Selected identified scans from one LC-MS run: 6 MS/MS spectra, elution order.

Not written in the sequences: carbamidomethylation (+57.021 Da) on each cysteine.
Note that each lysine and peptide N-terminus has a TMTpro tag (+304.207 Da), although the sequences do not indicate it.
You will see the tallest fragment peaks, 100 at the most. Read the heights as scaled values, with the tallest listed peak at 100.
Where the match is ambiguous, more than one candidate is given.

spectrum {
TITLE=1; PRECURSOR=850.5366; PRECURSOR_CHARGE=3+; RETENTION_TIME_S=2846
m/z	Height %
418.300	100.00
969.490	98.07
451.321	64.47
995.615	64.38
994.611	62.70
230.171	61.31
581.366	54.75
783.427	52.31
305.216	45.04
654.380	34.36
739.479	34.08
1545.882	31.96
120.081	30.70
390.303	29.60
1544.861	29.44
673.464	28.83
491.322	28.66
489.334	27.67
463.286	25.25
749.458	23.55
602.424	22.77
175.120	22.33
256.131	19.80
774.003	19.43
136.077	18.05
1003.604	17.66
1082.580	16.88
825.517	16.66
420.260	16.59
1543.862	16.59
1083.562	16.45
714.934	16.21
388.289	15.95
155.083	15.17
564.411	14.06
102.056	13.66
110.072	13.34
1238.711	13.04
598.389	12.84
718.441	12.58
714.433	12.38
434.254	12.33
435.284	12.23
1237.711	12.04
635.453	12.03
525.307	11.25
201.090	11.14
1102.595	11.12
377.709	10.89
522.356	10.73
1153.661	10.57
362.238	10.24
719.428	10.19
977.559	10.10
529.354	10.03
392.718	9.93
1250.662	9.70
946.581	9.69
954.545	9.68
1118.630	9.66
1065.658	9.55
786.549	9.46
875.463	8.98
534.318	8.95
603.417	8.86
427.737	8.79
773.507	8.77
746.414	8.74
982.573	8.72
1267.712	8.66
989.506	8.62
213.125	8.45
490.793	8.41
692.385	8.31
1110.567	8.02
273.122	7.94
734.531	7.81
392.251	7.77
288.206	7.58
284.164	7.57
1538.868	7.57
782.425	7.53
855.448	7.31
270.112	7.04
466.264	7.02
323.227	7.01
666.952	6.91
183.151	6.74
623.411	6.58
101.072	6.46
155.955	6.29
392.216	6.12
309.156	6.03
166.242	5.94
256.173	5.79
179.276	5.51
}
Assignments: 270.112 internal-DGP, 305.216 tag ion, 390.303 a1, 418.300 b1, 451.321 y1, 489.334 b2, 564.411 y2, 602.424 b3, 635.453 y3, 666.952 b7++, 673.464 b4, 774.003 b9++, 786.549 b5, 825.517 y10++, 946.581 y6, 1003.604 y7, 1118.630 y8
Assignment: IALALNKVDGPDVALK
Confidence in the match: 0.99
Alternative assignments: none
PTMs: only the fixed ones
Theoretical neutral mass: 2548.5774 Da
Precursor mass error: +4.1 ppm
Backbone bonds with an ion: 13 of 15
Neutral mass: 2548.588 Da
Likely also present: SVYEADLAENSAPGTPILQLR/3 at m/z 850.13, with 175.120 y1, 288.206 y2, 491.322 b2, 654.380 b3, 783.427 b4, 969.490 b6, 994.611 y9, 1082.580 b7

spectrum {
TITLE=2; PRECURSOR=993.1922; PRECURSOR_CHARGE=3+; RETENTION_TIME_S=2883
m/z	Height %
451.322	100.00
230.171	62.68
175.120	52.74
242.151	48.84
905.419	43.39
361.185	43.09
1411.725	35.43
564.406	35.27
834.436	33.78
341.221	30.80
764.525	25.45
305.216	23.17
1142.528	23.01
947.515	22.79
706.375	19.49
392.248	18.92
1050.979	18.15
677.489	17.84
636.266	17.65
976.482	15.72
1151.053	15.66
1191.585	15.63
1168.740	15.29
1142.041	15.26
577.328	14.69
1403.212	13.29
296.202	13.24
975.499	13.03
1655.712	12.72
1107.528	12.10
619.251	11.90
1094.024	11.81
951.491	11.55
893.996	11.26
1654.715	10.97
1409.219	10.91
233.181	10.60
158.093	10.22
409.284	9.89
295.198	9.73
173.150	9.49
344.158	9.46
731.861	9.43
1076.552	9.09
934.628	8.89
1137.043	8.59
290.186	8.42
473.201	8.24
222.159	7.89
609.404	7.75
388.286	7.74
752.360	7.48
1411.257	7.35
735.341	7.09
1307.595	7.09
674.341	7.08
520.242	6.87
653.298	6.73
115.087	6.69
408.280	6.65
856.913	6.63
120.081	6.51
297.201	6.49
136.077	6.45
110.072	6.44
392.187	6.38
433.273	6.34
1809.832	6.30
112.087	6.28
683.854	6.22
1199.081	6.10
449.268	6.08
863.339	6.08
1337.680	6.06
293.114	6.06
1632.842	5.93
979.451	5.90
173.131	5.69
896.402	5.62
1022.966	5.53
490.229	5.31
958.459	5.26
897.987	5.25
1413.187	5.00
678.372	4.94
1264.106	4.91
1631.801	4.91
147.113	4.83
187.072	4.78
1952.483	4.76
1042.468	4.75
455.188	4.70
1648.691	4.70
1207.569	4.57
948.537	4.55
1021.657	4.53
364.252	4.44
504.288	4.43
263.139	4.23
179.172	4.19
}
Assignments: 112.087 Imm-R-NH3, 120.081 Imm-F, 242.151 internal-QI, 305.216 tag ion, 364.252 a1, 392.248 b1, 449.268 b2, 451.322 y1, 564.406 y2, 577.328 b3, 674.341 b9++, 677.489 y3, 678.372 a4, 706.375 b4, 731.861 b10++, 764.525 y4, 834.436 b5, 893.996 y13++, 896.402 b13-H2O++, 905.419 b13++, 934.628 y6, 947.515 b6, 951.491 y14++, 1021.657 y7, 1042.468 b16-NH3++, 1050.979 b16++, 1076.552 b7, 1107.528 b17++, 1142.041 b18-H2O++, 1142.528 b18-NH3++, 1151.053 b18++, 1168.740 y8, 1191.585 b8, 1199.081 b19-NH3++, 1207.569 b19++, 1264.106 b20++, 1809.832 b13
Assignment: SGQEQIEDRDTMDFSGLSLIK
Confidence in the match: 0.99
Alternative assignments: none
PTMs: only the fixed ones
Theoretical neutral mass: 2976.5359 Da
Precursor mass error: +6.3 ppm
Backbone bonds with an ion: 18 of 20
Neutral mass: 2976.555 Da

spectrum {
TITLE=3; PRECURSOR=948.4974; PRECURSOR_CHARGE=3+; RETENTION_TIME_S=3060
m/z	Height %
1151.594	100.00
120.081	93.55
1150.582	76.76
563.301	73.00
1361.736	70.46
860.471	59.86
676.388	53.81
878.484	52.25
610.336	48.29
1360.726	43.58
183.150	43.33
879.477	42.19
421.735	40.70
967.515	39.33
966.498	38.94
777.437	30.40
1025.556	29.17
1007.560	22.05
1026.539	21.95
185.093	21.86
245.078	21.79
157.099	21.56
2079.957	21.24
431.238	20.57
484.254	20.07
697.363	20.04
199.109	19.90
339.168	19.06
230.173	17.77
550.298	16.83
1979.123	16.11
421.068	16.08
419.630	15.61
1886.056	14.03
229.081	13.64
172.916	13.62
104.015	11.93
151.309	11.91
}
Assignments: 120.081 Imm-F, 157.099 internal-PS-CO, 185.093 internal-PS, 199.109 internal-TP, 245.078 internal-DE, 339.168 internal-SPGP, 563.301 b2, 610.336 y6, 676.388 b3, 697.363 y7, 777.437 b4, 860.471 b5-H2O, 878.484 b5, 966.498 y10, 1025.556 b6, 1150.582 y12, 1151.594 y12 isotope, 1360.726 y14, 1361.736 y14 isotope
Assignment: EEITTFIDETPLPSPTASPGPSPR
Confidence in the match: 0.90
Alternative assignments: none
PTMs: only the fixed ones
Theoretical neutral mass: 2842.4561 Da
Precursor mass error: +5.0 ppm
Backbone bonds with an ion: 10 of 23
Neutral mass: 2842.470 Da

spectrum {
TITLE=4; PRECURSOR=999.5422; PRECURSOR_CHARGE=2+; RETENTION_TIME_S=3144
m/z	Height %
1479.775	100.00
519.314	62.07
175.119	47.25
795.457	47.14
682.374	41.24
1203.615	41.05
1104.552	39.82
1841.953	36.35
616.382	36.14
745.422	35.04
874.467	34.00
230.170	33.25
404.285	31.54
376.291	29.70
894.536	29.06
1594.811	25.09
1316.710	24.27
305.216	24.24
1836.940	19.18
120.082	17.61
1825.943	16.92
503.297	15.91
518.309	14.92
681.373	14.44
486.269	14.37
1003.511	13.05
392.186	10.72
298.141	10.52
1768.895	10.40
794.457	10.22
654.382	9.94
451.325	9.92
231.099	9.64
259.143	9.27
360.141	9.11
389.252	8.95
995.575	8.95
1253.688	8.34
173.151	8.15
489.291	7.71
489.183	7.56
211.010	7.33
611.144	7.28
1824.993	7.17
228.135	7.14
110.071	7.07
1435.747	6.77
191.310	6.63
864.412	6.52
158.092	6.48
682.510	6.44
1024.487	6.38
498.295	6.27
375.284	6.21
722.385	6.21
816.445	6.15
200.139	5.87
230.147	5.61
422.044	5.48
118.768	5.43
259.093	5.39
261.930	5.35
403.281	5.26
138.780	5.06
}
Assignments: 158.092 y1-NH3, 175.119 y1, 200.139 internal-IN-CO, 228.135 internal-IN, 231.099 internal-TE, 259.093 internal-EE, 259.143 y2-NH3, 305.216 tag ion, 360.141 internal-TEE, 376.291 a1, 389.252 y3, 392.186 internal-DYL, 404.285 b1, 486.269 y4-NH3, 489.183 internal-TEEE, 503.297 y4, 519.314 b2, 616.382 y5, 654.382 a3, 682.374 b3, 745.422 y6, 795.457 b4, 874.467 y7, 894.536 b5, 995.575 b6, 1003.511 y8, 1104.552 y9, 1203.615 y10, 1316.710 y11, 1479.775 y12, 1594.811 y13
Assignment: VDYLVTEEEINLTR
Confidence in the match: 0.99
Alternative assignments: none
PTMs: only the fixed ones
Theoretical neutral mass: 1997.0642 Da
Precursor mass error: +2.8 ppm
Backbone bonds with an ion: 12 of 13
Neutral mass: 1997.070 Da

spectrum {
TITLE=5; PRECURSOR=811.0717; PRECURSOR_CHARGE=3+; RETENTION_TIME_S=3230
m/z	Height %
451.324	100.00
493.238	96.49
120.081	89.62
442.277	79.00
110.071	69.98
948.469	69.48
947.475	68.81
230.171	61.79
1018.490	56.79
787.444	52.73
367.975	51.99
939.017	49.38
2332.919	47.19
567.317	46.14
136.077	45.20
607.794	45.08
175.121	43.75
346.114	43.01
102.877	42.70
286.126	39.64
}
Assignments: 110.071 Imm-H, 175.121 y1, 442.277 b1, 493.238 b6++, 787.444 y7, 947.475 y8, 1018.490 y9
Assignment: HQQDGDLDSLACALEEIGR
Confidence in the match: 0.90
Alternative assignments: none
PTMs: only the fixed ones
Theoretical neutral mass: 2430.1770 Da
Precursor mass error: +6.7 ppm
Backbone bonds with an ion: 6 of 18
Neutral mass: 2430.193 Da

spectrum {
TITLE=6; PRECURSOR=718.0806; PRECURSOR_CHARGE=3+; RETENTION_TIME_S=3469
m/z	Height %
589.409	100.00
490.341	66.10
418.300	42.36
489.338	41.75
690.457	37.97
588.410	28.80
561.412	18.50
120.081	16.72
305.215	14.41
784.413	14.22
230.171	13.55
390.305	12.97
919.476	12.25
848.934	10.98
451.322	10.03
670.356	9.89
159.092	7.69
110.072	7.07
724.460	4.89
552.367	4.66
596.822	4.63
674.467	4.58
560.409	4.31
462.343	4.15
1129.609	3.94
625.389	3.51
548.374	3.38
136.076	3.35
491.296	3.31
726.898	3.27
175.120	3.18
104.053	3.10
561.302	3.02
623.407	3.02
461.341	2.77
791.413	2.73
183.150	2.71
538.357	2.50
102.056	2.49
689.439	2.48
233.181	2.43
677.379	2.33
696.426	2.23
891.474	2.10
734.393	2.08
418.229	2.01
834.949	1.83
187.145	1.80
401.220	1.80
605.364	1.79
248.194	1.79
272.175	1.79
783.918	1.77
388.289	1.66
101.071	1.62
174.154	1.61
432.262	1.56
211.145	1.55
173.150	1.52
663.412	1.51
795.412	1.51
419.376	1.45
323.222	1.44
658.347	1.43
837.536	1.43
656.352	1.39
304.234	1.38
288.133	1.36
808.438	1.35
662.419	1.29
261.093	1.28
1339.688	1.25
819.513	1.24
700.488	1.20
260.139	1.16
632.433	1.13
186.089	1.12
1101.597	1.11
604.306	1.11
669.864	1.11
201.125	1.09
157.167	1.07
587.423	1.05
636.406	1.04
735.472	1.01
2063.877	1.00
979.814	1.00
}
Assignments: 101.071 Imm-Q, 159.092 Imm-W, 305.215 tag ion, 451.322 y1, 491.296 b1, 552.367 y2, 623.407 y3, 677.379 b2, 724.460 y4, 734.393 b3, 791.413 b4, 819.513 y5-H2O, 837.536 y5, 919.476 b5, 1129.609 b7
Assignment: WWGGQPLWITATK
Confidence in the match: 0.90
Alternative assignments: none
PTMs: only the fixed ones
Theoretical neutral mass: 2151.2126 Da
Precursor mass error: +3.4 ppm
Backbone bonds with an ion: 11 of 12
Neutral mass: 2151.220 Da

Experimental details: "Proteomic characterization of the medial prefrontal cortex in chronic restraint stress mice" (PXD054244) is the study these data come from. The sample was taken from Mus musculus. Sample details: material: medial prefrontal cortex. Enzyme used for proteolysis: trypsin. The mass spectrometer used for acquisition was Orbitrap Fusion Lumos.